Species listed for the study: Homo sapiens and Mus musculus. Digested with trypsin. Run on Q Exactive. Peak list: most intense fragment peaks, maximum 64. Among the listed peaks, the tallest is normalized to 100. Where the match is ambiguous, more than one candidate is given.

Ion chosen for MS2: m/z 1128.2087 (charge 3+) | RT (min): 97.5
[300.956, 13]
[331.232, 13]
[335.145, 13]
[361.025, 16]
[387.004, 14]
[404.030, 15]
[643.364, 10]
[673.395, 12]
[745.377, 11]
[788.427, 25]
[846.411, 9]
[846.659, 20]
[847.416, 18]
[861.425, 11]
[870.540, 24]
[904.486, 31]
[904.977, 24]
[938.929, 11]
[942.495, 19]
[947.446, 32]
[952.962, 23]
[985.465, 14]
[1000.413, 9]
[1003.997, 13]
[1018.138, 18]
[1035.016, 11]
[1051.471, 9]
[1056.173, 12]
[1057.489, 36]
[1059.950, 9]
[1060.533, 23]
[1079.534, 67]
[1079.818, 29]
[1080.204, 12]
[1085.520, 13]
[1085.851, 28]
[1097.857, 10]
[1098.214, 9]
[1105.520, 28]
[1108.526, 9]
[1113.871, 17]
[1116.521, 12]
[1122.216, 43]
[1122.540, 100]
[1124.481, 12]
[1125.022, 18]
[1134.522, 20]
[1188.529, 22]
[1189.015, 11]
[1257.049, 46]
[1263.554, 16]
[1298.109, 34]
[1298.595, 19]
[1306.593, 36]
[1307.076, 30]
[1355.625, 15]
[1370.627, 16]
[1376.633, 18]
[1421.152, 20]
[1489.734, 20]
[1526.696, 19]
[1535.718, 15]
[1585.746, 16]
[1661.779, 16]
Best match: LVTDLTKVHKEC(+57.02)C(+57.02)HGDLLEC(+57.02)ADDRADLAK
Match confidence: 99%
Chemical formula: C140H232N42O49S3
Calculated mass: 3381.6115 Da
Precursor mass error: -2.1 ppm
Share of listed intensity explained: 54%
Cleavages seen: 16 of 28
Protein match: Albumin (ALB, P02769)
Residues: 257-285
Protein's organism: Bos taurus
Stretches of unproven order: L1-V2, T3-L5, C12-H14, G15-D16, C20-D22, R24-D26, L27-K29
Labelled peaks:
- y3, 331.232
- y6, 673.395
- y7, 788.427
- y10, 1134.522
- y11, 1263.554
- y12, 1376.633
- y13, 1489.734
- y13++, 745.377
- y15, 1661.779
- y18++, 1059.950
- y19++, 1124.481
- y20++, 1188.529
- y21++, 1257.049
- y22++, 1306.593
- y23++, 1370.627
- y24++, 1421.152
- y27++, 1585.746
- y27+++, 1057.489
- b6, 643.364
- b8, 870.540
- b14++, 861.425
- b16++, 947.446
- b17++, 1003.997
- b18++, 1060.533
- b22++, 1298.109
- b23++, 1355.625
- b26++, 1526.696
- y10-H2O, 1116.521
- b16-NH3++, 938.929
- prec-H2O+++, 1122.216
- prec-NH3+++, 1122.540